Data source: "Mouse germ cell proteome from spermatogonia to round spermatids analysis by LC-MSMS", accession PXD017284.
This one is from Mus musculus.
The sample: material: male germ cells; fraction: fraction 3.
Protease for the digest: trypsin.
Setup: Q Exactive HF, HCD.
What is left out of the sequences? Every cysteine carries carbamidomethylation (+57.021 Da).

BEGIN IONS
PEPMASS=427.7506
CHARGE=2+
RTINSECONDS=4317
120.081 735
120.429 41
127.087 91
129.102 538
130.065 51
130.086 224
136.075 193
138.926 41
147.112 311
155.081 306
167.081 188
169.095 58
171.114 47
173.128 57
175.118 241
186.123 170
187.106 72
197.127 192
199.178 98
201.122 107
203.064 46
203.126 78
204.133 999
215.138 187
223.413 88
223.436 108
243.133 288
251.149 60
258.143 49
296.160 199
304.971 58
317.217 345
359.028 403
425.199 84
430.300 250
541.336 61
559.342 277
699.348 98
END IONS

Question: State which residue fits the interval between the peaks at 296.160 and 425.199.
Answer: The two peaks differ by 129.039; this matches glutamate (E), residue mass 129.043.

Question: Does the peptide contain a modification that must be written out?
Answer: Yes. Modification(s): cyclisation to pyroglutamate on the N-terminus.

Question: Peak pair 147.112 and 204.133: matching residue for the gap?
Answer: The gap is 57.021, which matches glycine (G), residue mass 57.021.

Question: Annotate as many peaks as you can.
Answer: [(147.112, "y1"), (204.133, "y2"), (317.217, "y3"), (430.300, "y4"), (559.342, "y5"), (296.160, "b3"), (425.199, "b4"), (129.102, "y1-H2O"), (130.086, "y1-NH3"), (186.123, "y2-H2O"), (187.106, "y2-NH3"), (541.336, "y5-H2O"), (155.081, "a2"), (171.114, "internal LG"), (215.138, "internal LE-CO"), (243.133, "internal LE")]

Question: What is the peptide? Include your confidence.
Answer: (-17.03)-QALELLGK, secure

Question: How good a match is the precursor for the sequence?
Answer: A theoretical m/z of 427.7527 puts the error at -5.0 ppm.